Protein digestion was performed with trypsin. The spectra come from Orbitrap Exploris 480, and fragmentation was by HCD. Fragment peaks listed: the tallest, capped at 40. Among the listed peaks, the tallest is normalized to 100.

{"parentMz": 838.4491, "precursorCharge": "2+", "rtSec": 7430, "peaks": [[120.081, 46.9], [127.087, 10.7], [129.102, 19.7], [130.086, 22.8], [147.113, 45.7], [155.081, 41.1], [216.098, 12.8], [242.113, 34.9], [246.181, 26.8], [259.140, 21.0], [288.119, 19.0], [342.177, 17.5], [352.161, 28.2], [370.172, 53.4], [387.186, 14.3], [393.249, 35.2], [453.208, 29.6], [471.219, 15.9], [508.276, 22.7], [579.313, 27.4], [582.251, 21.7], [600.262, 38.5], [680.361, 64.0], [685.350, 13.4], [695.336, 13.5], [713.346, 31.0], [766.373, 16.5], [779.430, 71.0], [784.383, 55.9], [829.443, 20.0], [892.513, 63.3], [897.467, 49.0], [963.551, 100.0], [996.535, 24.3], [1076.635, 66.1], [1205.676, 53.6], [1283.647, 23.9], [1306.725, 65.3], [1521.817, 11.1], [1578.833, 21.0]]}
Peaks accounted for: 120.081 (immonium F), 127.087 (a2), 129.102 (y1-H2O), 130.086 (y1-NH3), 147.113 (y1), 155.081 (b2), 216.098 (int. SQ), 242.113 (b3), 246.181 (y2), 288.119 (int. TAD), 342.177 (a4), 352.161 (b4-H2O), 370.172 (b4), 387.186 (int. VTAD), 393.249 (y3), 453.208 (b5-H2O), 471.219 (b5), 508.276 (y4), 579.313 (y5), 582.251 (b6-H2O), 600.262 (b6), 680.361 (y6), 685.350 (a7), 695.336 (b7-H2O), 713.346 (b7), 766.373 (b8-H2O), 779.430 (y7), 784.383 (b8), 829.443 (precursor-H2O²⁺), 892.513 (y8), 897.467 (b9), 963.551 (y9), 996.535 (b10), 1076.635 (y10), 1205.676 (y11), 1283.647 (b13), 1306.725 (y12), 1521.817 (y14), 1578.833 (y15)
What it could be:
- PGSQTELAIVTADFVK [very high]
Precursor mass error: +0.5 ppm | Explained intensity: 98% | Bonds covered: 15 of 15 | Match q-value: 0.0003 | Specificity: one end was not made by the enzyme | Order taken from the database: none